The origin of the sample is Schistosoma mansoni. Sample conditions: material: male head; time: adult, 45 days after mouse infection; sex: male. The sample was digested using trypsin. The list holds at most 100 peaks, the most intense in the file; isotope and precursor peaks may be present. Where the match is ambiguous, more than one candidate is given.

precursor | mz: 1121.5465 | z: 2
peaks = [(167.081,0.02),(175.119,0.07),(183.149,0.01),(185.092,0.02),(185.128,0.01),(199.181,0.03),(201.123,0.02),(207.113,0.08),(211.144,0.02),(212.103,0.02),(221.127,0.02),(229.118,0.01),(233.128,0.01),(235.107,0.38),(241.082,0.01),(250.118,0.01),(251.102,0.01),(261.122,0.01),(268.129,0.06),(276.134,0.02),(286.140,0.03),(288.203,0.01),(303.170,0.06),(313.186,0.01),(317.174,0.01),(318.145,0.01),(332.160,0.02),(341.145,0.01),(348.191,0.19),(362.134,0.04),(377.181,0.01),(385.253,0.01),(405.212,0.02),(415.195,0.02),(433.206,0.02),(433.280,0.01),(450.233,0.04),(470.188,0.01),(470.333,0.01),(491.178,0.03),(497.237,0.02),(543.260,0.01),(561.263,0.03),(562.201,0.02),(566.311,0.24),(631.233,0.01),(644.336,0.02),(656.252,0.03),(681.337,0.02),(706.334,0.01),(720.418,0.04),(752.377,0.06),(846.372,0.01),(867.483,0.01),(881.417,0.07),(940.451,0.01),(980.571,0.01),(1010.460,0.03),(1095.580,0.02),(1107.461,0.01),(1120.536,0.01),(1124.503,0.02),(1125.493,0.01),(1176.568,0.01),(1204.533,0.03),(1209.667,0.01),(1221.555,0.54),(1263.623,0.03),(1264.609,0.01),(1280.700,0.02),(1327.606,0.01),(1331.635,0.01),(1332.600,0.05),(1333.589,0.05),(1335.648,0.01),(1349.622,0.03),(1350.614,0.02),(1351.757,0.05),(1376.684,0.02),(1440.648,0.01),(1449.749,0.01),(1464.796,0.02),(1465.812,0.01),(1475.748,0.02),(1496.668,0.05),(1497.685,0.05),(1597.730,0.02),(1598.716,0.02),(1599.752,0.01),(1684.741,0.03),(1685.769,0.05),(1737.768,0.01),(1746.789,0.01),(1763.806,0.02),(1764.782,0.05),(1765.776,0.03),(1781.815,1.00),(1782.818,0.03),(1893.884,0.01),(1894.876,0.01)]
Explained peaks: y1+ +R = 175.119, y2+ +L = 288.203, y4+ +FM = 566.311, y5+ +D = 681.337, y6+ +A = 752.377, y7+ +E = 881.417, y8+ +E = 1010.460, y9+ +N = 1124.503, y10+ +P = 1221.555, y11+ +Q = 1349.622, y13+ +TF = 1597.730, y15+ +PS = 1781.815, b2+ +YA = 235.107, b3+ +I = 348.191, y10-NH3+ = 1204.533, y15-H2O+ = 1763.806, y15-NH3+ = 1764.782, a2+ = 207.113, internal PS-H2O = 167.081, internal IP-CO = 183.149, internal PS = 185.092, internal AI = 185.128, internal IP = 211.144, internal PN = 212.103, internal PST-H2O = 268.129, internal FQ = 276.134, internal PST = 286.140, internal PNE = 341.145, internal TFQ = 377.181, internal PSTF = 433.206, internal PNEE = 470.188, internal PSTFQ = 561.263, internal PNEEAD = 656.252, y11+ isotope = 1350.614, y15-NH3+ isotope = 1765.776, y15+ isotope = 1782.818
Proposed sequence: YAIIPSTFQPNEEADFMLR
Confidence: very high
Not ruled out: none
PTMs: none
Elemental formula: C102H152N24O31S
Calculated mass: 2241.0776 Da
Backbone bonds with an ion: 14 of 18
Order not fixed by the main ion series: Y1-A2, P5-S6, T7-F8, F16-M17